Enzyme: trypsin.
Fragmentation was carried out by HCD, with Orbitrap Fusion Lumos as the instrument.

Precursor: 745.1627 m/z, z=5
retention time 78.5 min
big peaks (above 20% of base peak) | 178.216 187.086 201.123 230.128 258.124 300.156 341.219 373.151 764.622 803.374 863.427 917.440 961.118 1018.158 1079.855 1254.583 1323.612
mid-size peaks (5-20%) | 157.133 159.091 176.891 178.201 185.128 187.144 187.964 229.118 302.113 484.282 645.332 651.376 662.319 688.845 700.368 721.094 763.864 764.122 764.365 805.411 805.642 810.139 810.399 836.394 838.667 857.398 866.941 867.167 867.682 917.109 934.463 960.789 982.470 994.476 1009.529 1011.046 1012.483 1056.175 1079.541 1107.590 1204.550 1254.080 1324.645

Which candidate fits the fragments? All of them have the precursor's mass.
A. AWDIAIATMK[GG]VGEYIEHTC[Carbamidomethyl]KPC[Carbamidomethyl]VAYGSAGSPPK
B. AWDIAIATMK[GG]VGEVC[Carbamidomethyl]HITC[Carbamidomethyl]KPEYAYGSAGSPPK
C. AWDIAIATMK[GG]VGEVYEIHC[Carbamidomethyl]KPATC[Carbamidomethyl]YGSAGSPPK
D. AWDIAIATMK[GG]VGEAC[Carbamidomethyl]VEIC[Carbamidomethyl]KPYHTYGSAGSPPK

B, peptide AWDIAIATMK[GG]VGEVC[Carbamidomethyl]HITC[Carbamidomethyl]KPEYAYGSAGSPPK.

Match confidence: strong
Assignments: [(258.12, "b2"), (230.13, "a2"), (373.15, "b3"), (341.22, "y3"), (300.16, "int DIA"), (1018.16, "y27³⁺"), (1254.58, "y23²⁺ 13C"), (201.12, "int DI-CO"), (863.43, "y9"), (803.37, "y22³⁺"), (961.12, "y25³⁺ 13C"), (917.44, "y10-NH3"), (1323.61, "y13"), (1079.86, "b28³⁺"), (1204.55, "y22²⁺"), (229.12, "int DI"), (836.39, "y23³⁺"), (994.48, "y26³⁺"), (700.37, "y8"), (934.46, "y10"), (1254.08, "y23²⁺"), (157.13, "int IA-CO"), (917.11, "y24³⁺"), (1056.18, "b27³⁺"), (960.79, "y25³⁺"), (662.32, "y13²⁺"), (302.11, "int WD"), (185.13, "int IA"), (1079.54, "y29³⁺"), (159.09, "imm(W)")]